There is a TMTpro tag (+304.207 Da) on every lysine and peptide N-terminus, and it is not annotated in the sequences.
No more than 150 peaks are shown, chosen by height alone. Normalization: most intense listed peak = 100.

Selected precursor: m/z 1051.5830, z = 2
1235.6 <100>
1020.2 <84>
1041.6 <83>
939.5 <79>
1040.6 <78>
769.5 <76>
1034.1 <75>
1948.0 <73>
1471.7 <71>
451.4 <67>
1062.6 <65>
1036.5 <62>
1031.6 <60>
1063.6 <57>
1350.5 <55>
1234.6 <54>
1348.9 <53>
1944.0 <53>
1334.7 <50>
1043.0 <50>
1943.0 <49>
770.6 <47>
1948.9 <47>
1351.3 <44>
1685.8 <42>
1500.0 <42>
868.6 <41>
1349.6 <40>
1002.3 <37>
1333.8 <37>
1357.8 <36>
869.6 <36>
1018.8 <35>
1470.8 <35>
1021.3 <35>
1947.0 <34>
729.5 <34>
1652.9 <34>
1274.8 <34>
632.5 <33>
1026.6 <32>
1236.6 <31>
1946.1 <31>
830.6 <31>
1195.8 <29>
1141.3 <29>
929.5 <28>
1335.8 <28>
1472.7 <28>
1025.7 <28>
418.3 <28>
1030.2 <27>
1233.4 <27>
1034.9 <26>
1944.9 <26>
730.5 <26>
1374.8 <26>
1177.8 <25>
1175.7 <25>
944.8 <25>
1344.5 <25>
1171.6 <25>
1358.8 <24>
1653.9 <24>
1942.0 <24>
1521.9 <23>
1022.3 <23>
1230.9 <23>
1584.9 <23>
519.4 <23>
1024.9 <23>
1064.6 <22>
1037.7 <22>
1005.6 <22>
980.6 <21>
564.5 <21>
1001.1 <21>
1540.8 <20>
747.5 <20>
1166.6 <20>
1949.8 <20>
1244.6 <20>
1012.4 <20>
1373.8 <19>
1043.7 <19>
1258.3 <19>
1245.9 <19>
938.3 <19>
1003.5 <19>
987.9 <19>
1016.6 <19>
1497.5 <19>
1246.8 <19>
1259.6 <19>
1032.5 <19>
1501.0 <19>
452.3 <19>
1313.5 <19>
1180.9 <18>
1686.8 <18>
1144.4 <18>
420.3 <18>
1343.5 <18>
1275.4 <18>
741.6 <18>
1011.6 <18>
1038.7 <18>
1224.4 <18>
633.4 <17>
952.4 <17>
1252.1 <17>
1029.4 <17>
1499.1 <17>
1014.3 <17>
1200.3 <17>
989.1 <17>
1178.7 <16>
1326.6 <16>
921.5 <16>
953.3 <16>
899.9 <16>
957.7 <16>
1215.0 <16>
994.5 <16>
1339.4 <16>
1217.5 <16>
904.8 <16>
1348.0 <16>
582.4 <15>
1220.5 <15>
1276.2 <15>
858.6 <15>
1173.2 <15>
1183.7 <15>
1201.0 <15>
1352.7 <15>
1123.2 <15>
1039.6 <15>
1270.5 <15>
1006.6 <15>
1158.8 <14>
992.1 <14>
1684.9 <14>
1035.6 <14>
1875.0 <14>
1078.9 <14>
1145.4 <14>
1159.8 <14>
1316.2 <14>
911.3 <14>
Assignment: LTLHVGDGFEFMK - confident
Modified residues: only the fixed ones
Formula: C85[13C]14H154N18[15N]4O25S
Calculated mass: 2101.1527 Da
Taxon: Homo sapiens
Order not shown by the fragments: G6-D7
Fragment assignments: b7 = 1040.6; b4 = 769.5; y1 = 451.4; y6 = 1062.6; y8 = 1234.6; b4 13C = 770.6; b5 = 868.6; y9 = 1333.8; y10 = 1470.8; y3 = 729.5; b3 = 632.5; b1 = 418.3; b2 = 519.4; y5 = 1005.6; b9 = 1244.6; b10 = 1373.8; y1 13C = 452.3; a4 = 741.6; b3 13C = 633.4; y2 = 582.4; y4 = 858.6; y5 13C = 1006.6; y12 = 1684.9

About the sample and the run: The material is from Homo sapiens. Sample details: strain: HEK293T; material: cultured cells; extract: AHA-labelled newly synthesized proteins, streptavidin enrichment. Cleaved with trypsin. Note that the data were acquired on Orbitrap Fusion Lumos with CID fragmentation. The fragment scans are low resolution (about ±0.5 m/z).